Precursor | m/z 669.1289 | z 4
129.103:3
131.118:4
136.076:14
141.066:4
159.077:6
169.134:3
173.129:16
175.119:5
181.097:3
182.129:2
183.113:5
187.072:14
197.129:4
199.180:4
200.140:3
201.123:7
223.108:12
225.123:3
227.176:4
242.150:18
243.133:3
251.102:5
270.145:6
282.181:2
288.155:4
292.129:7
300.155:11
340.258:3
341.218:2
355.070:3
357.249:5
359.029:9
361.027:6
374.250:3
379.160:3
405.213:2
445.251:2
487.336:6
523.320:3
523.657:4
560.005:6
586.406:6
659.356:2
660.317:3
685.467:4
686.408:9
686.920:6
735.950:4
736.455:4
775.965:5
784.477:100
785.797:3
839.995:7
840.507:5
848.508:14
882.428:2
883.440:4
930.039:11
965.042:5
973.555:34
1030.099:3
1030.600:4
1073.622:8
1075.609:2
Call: GELQVSLSYQPVAQRMTVVVLKAR picked at isotope +1 (90%)
Protein: Synaptotagmin-11 (SYT11, Q9BT88) | Protein positions: 293-316 | Measured neutral mass: 2672.486 Da (M+1 peak) | Order not shown by the fragments: G1-E2, Q4-V5, V12-V18, K22-A23
Ion assignments: y14++ at 784.477, y17++ at 973.555, int(LQ) at 242.150, int(SL-CO) at 173.129, y15++ at 848.508, immonium Y at 136.076, b2 at 187.072, int(SY-CO) at 223.108, b3 at 300.155, y16++ at 930.039, y19++ at 1073.622, int(SL) at 201.123, y15-NH3++ at 839.995, int(YQ) at 292.129, y4 at 487.336, y5 at 586.406, a2 at 159.077, int(SLS-H2O) at 270.145, int(SL-H2O) at 183.113, y14-NH3++ at 775.965, y17-NH3++ at 965.042, int(SY) at 251.102, y1 at 175.119, y14+++ iso1 at 523.657, y13++ iso1 at 736.455, y18++ iso1 at 1030.600, int(PV) at 197.129, y13++ at 735.950, int(SLS) at 288.155, y6 at 685.467, int(KA) at 200.140, y18++ at 1030.099, y14+++ at 523.320, int(SYQ) at 379.160, y3 at 374.250, int(EL-H2O) at 225.123, int(PV-CO) at 169.134, int(EL) at 243.133, int(LQV) at 341.218

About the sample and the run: This one is from Homo sapiens. The digest was prepared with trypsin. Fragment ions were generated by HCD.